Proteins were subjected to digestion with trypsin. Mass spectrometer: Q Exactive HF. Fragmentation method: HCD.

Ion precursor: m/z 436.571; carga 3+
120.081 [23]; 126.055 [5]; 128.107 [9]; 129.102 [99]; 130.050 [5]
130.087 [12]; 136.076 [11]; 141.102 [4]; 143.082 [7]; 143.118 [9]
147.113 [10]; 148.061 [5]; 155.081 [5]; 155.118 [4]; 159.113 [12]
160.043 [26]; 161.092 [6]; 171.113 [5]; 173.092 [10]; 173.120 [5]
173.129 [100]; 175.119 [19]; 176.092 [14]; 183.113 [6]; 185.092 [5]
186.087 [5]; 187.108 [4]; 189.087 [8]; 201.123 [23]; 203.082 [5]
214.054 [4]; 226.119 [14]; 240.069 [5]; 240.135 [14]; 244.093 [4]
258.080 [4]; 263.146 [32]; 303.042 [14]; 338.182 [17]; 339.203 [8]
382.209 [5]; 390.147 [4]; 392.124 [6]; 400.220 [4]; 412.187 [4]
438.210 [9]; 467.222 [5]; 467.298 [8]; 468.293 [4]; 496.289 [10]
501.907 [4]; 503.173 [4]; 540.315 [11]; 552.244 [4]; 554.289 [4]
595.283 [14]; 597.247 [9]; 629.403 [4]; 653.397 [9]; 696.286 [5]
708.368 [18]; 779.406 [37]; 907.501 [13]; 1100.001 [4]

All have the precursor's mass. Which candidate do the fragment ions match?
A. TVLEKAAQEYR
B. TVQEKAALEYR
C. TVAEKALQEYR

Option C. Totals of matched b and y ions: 6 for A, 5 for B and 9 for C.

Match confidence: 99%
Fragment matches:
175.119  y1
338.182  y2
467.222  y3
595.283  y4
708.368  y5
779.406  y6
907.501  y7
554.289  y9++
201.123  b2
183.113  b2-H2O
173.129  a2
400.220  int. AEKA
136.076  immonium Y